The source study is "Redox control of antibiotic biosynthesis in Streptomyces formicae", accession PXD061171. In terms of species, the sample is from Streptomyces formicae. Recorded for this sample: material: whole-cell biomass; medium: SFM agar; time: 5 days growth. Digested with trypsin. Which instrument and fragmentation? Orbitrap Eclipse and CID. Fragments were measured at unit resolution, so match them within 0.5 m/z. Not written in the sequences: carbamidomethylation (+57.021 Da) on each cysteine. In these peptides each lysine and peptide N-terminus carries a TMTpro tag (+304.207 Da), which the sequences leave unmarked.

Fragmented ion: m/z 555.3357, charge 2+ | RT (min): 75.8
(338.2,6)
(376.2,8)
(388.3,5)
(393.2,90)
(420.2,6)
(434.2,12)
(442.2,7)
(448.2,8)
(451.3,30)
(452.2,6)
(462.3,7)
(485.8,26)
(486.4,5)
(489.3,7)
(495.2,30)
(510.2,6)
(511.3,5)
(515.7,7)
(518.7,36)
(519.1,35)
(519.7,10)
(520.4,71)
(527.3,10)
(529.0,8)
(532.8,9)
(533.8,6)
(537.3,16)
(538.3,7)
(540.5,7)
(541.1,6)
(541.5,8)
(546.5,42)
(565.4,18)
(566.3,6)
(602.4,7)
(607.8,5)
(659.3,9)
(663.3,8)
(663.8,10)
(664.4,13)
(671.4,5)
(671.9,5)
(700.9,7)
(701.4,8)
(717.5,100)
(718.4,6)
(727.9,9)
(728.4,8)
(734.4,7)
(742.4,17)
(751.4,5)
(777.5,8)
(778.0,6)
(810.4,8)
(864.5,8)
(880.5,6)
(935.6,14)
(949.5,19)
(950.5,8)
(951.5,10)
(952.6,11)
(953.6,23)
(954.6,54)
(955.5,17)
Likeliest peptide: ALIDFAR
Confidence in the match: uncertain, 50%
Other contenders: ALLDFAR, uncertain, 45%
Neutral mass: 1108.657 Da
Explained peaks, taking the likeliest candidate: {"y3": 393.2, "y6": 734.4, "b2": 489.3, "b3": 602.4, "b4": 717.5, "b5": 864.5, "b6": 935.6, "prec-18^2+": 546.5, "b4 iso1": 718.4}